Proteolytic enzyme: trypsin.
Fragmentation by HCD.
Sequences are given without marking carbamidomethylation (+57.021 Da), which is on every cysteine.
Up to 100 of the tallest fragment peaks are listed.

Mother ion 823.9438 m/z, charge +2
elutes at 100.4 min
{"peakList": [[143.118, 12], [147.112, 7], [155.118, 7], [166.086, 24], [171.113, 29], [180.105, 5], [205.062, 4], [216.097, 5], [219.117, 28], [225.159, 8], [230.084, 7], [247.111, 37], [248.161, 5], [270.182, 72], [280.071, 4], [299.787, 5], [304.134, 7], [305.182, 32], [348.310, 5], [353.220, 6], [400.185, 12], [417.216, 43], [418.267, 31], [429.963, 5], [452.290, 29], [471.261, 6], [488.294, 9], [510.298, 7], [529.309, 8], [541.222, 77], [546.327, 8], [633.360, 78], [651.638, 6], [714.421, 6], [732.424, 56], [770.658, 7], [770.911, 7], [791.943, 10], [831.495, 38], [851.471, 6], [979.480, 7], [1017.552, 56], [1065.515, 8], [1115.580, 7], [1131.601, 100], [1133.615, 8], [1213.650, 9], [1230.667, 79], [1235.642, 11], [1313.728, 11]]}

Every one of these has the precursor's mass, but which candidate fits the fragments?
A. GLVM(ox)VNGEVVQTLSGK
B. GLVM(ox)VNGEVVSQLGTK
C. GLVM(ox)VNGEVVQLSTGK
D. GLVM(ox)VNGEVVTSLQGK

It is B, GLVM(ox)VNGEVVSQLGTK.

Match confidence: near certain
Matched peaks: 147.112 (y1) | 248.161 (y2) | 305.182 (y3) | 418.267 (y4) | 546.327 (y5) | 633.360 (y6) | 732.424 (y7) | 831.495 (y8) | 1017.552 (y10) | 1131.601 (y11) | 1230.667 (y12) | 171.113 (b2) | 270.182 (b3) | 417.216 (b4) | 714.421 (y7-H2O) | 1213.650 (y12-NH3) | 353.220 (b4-CH4SO) | 452.290 (b5-CH4SO) | 143.118 (a2) | 791.943 (parent-CH4SO^2) | 216.097 (int SQ) | 219.117 (int VM(ox)-CO) | 247.111 (int VM(ox)) | 400.185 (int VNGE)